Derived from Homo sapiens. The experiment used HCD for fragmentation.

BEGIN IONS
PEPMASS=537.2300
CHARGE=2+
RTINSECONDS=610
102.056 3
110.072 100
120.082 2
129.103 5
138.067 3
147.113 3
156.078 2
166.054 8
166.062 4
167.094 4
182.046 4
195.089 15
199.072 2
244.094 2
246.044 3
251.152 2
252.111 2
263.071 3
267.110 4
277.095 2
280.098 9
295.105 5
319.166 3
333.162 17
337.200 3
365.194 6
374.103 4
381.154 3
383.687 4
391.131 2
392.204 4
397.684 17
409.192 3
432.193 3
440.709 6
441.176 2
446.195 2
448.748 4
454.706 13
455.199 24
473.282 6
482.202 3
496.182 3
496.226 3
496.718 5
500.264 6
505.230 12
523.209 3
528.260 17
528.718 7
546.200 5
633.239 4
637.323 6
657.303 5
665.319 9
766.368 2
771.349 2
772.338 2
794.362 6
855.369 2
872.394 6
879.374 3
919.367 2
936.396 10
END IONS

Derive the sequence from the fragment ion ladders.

The 2+ precursor ion, m/z 537.2300, has neutral mass 1072.445 Da.

The y-ion series, read from the C-terminus, with a start of 19.018 (water plus a proton):
y1 166.054: +147.036 = M(+15.99)
y2 280.098: +114.044 = N
y4 546.200: +266.102 = a gap consistent with E + H
y? 879.374: +333.174 = a stretch of undetermined residues
y? 936.396: +57.022 = G
From the final y ion to the full peptide (MH+): 137.06 = H

b ions, from the N-terminus, starting at a proton (1.007):
b2 195.089: +194.082 = a gap consistent with G + H
b3 252.111: +57.022 = G
b4 365.194: +113.083 = L/I
b5 528.260: +163.066 = Y
b6 665.319: +137.059 = H
b7 794.362: +129.043 = E
Interval from the last b ion to the full peptide (MH+ less H2O): 261.08 = a gap consistent with C(+57.02) + T, or M(+15.99) + N

matched_peptide = HGGLYHENM[Oxidation]; calculated_mass = 1072.440 Da. The masses do not tell L from I, so that choice is not read from the ladders.

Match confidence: 99%
Peak annotations: y1 = 166.054 | y2 = 280.098 | y4 = 546.200 | y7 = 879.374 | y8 = 936.396 | b2 = 195.089 | b3 = 252.111 | b4 = 365.194 | b5 = 528.260 | b6 = 665.319 | b6(2+) = 333.162 | b7 = 794.362 | b7(2+) = 397.684 | b8(2+) = 454.706 | y2-NH3 = 263.071 | y3-H2O = 391.131 | y4-CH4SO = 482.202 | y8-CH4SO = 872.394 | y8-NH3 = 919.367 | b8-NH3(2+) = 446.195 | a2 = 167.094 | a4 = 337.200 | a5 = 500.264 | a6 = 637.323 | a7 = 766.368 | precursor-CH4SO(2+) = 505.230 | precursor-NH3(2+) = 528.718 | internal-EN = 244.094 | internal-HE = 267.110 | internal-HEN = 381.154 | E immonium = 102.056 | H immonium = 110.072